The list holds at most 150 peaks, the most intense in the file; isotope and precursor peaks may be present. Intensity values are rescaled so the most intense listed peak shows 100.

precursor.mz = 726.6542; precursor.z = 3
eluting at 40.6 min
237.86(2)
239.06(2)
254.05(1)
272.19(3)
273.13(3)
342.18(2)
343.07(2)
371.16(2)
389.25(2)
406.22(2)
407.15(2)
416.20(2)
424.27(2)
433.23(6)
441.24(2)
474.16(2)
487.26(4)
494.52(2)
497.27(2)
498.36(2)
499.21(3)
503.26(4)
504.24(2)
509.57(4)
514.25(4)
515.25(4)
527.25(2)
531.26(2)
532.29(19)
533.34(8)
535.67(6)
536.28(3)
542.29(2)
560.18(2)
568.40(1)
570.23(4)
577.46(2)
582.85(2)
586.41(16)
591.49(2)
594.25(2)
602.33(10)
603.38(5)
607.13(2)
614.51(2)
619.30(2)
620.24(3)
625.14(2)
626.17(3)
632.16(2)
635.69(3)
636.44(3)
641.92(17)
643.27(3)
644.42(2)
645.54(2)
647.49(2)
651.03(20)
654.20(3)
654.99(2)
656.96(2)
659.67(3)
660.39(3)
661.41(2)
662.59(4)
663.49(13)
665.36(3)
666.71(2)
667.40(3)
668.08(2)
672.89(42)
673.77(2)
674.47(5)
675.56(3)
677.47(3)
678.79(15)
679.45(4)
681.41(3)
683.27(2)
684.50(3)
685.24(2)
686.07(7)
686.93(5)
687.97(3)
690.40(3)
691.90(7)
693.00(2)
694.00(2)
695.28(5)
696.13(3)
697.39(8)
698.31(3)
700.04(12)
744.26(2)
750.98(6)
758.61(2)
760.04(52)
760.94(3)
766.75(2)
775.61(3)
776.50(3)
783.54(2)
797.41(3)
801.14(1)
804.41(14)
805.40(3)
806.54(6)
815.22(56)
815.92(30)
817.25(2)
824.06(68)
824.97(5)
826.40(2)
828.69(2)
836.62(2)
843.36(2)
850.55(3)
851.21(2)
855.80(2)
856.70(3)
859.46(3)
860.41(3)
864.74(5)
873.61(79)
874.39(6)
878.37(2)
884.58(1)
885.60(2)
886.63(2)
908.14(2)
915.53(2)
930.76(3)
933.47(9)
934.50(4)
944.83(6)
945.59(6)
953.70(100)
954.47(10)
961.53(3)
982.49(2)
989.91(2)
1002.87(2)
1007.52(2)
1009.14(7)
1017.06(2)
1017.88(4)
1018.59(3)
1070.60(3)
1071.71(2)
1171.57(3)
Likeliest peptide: SGQC(+57.02)VQAFETHESDVNS(+27.99)VR [0.85]
Calculated mass: 2176.9444 Da
Matched intensity: 48%
Bonds covered: 11 of 18
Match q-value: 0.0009
Precursor neutral mass: 2176.941 Da
Peaks accounted for: y16(2+) 953.70, y15(2+) 873.61, y14(2+) 824.06, y13(2+) 760.04, y11(2+) 651.03, b5 532.29, y11-H2O(2+) 641.92, y10(2+) 586.41, b12-H2O(2+) or y17(3+) 678.79, y7 804.41, y5 602.33, y8 933.47, b5 13C 533.34, b4 433.23, y5 13C 603.38, y4 503.26, y8 13C 934.50, y7 13C 805.40, b6 660.39, y10 1171.57, y9 1070.60, y9 13C 1071.71

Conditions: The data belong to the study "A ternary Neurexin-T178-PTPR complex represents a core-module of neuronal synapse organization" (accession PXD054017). Organisms in this study: Mus musculus and Rattus norvegicus. Conditions of this sample: material: brain membrane fraction; treatment: affinity purification with anti-GBRG2; method: Orbitrap Elite, CID top10. The protein sample was treated with trypsin for digestion. Fragmentation method: CID. Fragment masses are of low resolution, good to about 0.5 m/z.